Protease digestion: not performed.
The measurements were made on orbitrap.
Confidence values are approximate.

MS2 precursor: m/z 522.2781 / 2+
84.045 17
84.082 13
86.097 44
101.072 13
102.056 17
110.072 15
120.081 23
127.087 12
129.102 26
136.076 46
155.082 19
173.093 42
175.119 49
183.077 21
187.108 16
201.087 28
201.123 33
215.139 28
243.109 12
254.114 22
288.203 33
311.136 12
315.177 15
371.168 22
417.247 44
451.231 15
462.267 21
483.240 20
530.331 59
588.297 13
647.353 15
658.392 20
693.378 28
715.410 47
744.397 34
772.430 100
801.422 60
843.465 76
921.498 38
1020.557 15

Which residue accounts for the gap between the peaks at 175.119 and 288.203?
The gap amounts to 113.084; the matching residue is leucine or isoleucine (L/I) at residue mass 113.084.

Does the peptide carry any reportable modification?
No modifications to list.

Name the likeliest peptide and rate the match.
* EAAGGQIELR - 99%

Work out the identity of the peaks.
84.045,imm(E-H2O)
86.097,imm(L/I)
101.072,imm(Q)
102.056,a1
173.093,a2
175.119,y1
183.077,b2-H2O
201.087,b2
243.109,int. GGQ
254.114,b3-H2O
288.203,y2
311.136,b4-H2O
417.247,y3
530.331,y4
658.392,y5
715.410,y6
772.430,y7
843.465,y8